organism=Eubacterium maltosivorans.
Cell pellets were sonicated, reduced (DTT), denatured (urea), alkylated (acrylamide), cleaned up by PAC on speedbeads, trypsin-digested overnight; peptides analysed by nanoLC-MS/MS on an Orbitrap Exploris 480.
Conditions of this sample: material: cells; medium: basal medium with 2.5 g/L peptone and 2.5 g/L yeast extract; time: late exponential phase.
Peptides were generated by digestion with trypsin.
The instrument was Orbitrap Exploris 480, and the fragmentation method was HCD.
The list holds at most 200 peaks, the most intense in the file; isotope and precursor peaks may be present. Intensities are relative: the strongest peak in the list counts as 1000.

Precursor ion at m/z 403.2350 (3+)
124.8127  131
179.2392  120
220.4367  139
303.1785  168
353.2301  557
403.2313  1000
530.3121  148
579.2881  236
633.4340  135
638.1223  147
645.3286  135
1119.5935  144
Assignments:
303.1785,y2
353.2301,b3
530.3121,y4
645.3286,y5
Hits:
1. RPVPIDNIQR: 0.90
Chemical formula: C52H90N18O15
Theoretical neutral mass: 1206.6833 Da
Backbone bonds with an ion: 4 of 9
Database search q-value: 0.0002
Source protein: Transcriptional repressor NrdR (nrdR, A0A2A5TA09)
Taxon: Eubacterium maltosivorans